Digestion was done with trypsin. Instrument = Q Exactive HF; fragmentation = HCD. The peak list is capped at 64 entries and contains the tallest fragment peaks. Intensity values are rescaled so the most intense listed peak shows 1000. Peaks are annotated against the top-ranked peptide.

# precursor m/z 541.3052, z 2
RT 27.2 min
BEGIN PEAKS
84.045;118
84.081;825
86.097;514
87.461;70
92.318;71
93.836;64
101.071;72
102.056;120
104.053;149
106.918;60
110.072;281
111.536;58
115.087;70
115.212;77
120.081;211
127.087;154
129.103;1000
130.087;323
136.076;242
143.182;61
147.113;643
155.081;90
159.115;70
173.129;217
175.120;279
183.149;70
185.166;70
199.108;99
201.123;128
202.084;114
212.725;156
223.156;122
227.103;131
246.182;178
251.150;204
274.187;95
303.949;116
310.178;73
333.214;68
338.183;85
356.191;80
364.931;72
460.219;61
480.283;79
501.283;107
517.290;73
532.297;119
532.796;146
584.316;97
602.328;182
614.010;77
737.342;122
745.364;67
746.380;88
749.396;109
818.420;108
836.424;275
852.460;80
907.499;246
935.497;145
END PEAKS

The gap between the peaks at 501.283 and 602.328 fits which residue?
The spacing of 101.045 matches threonine (T), whose residue mass is 101.048.

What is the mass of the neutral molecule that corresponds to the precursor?
Neutral mass: 1080.596 Da; formula: (m/z − 1.00728) × 2.

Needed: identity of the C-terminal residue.
K = lysine.

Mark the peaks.
mz,ion
147.113,y1
246.182,y2
333.214,y3
480.283,y4
501.283,b5
602.328,b6
749.396,b7
836.424,b8
935.497,b9
129.103,y1-H2O
130.087,y1-NH3
907.499,y9-H2O
584.316,b6-H2O
818.420,b8-H2O
532.297,p-H2O^2
532.796,p-NH3^2
84.081,K-NH3 immonium
86.097,L/I immonium
120.081,F immonium

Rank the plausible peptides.
RGSSITFSVK (99%)

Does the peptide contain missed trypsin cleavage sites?
Yes, 1: after R1.